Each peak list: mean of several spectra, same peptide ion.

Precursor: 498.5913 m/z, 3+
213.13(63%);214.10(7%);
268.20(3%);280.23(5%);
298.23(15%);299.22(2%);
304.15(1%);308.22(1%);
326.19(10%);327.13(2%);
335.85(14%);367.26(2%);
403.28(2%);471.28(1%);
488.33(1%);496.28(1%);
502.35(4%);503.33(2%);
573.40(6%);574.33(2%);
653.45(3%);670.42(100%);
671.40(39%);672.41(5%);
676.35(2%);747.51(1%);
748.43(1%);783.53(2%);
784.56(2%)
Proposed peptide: INENLYASTALER, probability 0.90
Modified residues: none | Elemental formula: C64H104N18O23 | From protein: Uncharacterized protein YiiQ (yiiQ, P32160) | Residues whose order the peaks leave open: I1-A7, S8-R13
Assignments:
676.35  y_6

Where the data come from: Sampled organism(s): Escherichia coli. Fragmentation was done with HCD. Low-resolution MS/MS; allow 0.5 m/z on fragment masses.